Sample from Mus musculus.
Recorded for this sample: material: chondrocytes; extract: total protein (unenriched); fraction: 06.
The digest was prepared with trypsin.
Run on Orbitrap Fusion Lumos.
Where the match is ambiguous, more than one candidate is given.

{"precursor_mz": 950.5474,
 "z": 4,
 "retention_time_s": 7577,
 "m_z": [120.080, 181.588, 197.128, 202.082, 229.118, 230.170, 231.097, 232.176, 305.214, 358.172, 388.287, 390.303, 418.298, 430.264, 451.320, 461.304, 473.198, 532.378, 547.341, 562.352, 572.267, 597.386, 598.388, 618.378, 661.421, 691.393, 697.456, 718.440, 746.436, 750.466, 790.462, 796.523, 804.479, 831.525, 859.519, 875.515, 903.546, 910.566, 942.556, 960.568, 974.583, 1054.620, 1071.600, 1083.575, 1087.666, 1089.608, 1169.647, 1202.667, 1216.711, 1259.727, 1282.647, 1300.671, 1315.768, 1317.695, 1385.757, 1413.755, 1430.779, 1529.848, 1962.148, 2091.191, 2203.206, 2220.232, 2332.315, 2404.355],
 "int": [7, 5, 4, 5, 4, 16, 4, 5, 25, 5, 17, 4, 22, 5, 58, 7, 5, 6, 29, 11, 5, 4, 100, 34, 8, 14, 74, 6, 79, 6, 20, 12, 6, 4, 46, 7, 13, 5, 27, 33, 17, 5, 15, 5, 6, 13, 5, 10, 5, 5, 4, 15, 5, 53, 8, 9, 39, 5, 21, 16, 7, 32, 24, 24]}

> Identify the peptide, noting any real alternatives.
[+304.2071]-LEAQLTENNIVK[+304.2071]EELALLDGSNVVFK[+304.2071] 0.99

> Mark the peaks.
120.080 -> F immonium | 202.082 -> int. SN | 229.118 -> int. LD | 231.097 -> int. TE | 305.214 -> tag ion | 358.172 -> int. GSNV | 390.303 -> a1 | 418.298 -> b1 | 451.320 -> y1 | 532.378 -> int. VK[+304.2071] | 547.341 -> b2 | 562.352 -> int. K[+304.2071]E | 598.388 -> y2 | 618.378 -> b3 | 661.421 -> int. VK[+304.2071]E | 691.393 -> int. K[+304.2071]EE | 697.456 -> y3 | 718.440 -> a4 | 746.436 -> b4 | 790.462 -> int. VK[+304.2071]EE | 796.523 -> y4 | 804.479 -> int. K[+304.2071]EEL | 831.525 -> a5 | 859.519 -> b5 | 910.566 -> y5 | 942.556 -> b6-H2O | 960.568 -> b6 | 1054.620 -> y7 | 1071.600 -> b7-H2O | 1089.608 -> b7 | 1169.647 -> y8 | 1300.671 -> b9-NH3 | 1315.768 -> b18²⁺ | 1317.695 -> b9 | 1413.755 -> b10-NH3 | 1430.779 -> b10 | 1529.848 -> b11 | 1962.148 -> b12 | 2091.191 -> b13 | 2203.206 -> b14-NH3 | 2220.232 -> b14 | 2404.355 -> b16

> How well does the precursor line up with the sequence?
The calculated m/z equals 950.5473; accordingly, the error equals +0.1 ppm.

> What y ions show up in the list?
y1, y2, y3, y4, y5, y7 and y8.

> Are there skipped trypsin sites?
1 missed, following K12.